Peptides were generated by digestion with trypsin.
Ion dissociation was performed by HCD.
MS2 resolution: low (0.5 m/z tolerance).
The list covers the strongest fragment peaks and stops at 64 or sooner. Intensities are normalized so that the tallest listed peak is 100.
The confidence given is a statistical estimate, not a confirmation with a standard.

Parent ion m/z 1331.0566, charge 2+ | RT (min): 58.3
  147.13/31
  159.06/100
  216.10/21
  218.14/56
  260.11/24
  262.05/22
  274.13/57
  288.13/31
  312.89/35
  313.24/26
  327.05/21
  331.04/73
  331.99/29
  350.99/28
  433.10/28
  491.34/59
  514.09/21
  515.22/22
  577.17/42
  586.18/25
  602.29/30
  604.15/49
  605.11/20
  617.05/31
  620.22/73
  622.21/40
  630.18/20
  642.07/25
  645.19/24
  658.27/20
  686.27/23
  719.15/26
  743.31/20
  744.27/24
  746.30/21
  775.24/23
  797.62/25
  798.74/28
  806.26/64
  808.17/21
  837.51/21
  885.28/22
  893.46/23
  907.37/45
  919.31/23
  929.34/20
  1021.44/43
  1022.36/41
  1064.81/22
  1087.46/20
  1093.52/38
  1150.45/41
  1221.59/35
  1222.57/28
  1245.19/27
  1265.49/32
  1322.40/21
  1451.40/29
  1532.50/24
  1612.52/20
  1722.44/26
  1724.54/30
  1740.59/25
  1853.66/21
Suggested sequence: WSGFSDGAIEC[+57.0215]ETAENTE[+57.0215]EC[+57.0215]IAK - more likely than not
Marked peaks:
  147.13/31 [y1]
  159.06/100 [unassigned]
  216.10/21 [unassigned]
  218.14/56 [y2]
  260.11/24 [unassigned]
  262.05/22 [unassigned]
  274.13/57 [b2]
  288.13/31 [unassigned]
  312.89/35 [unassigned]
  313.24/26 [y3-18 or b3-18]
  327.05/21 [unassigned]
  331.04/73 [b3 or y3]
  331.99/29 [unassigned]
  350.99/28 [unassigned]
  433.10/28 [unassigned]
  491.34/59 [y4]
  514.09/21 [unassigned]
  515.22/22 [unassigned]
  577.17/42 [unassigned]
  586.18/25 [unassigned]
  602.29/30 [unassigned]
  604.15/49 [unassigned]
  605.11/20 [unassigned]
  617.05/31 [unassigned]
  620.22/73 [y5]
  622.21/40 [unassigned]
  630.18/20 [unassigned]
  642.07/25 [unassigned]
  645.19/24 [unassigned]
  658.27/20 [unassigned]
  686.27/23 [unassigned]
  719.15/26 [b7-18]
  743.31/20 [unassigned]
  744.27/24 [unassigned]
  746.30/21 [unassigned]
  775.24/23 [unassigned]
  797.62/25 [unassigned]
  798.74/28 [unassigned]
  806.26/64 [y6]
  808.17/21 [b8]
  837.51/21 [unassigned]
  885.28/22 [unassigned]
  893.46/23 [a9]
  907.37/45 [y7]
  919.31/23 [unassigned]
  929.34/20 [unassigned]
  1021.44/43 [y8]
  1022.36/41 [unassigned]
  1064.81/22 [unassigned]
  1087.46/20 [unassigned]
  1093.52/38 [unassigned]
  1150.45/41 [y9]
  1221.59/35 [y10]
  1222.57/28 [y10 13C]
  1245.19/27 [unassigned]
  1265.49/32 [unassigned]
  1322.40/21 [unassigned]
  1451.40/29 [y12]
  1532.50/24 [unassigned]
  1612.52/20 [a15]
  1722.44/26 [unassigned]
  1724.54/30 [unassigned]
  1740.59/25 [y14]
  1853.66/21 [y15]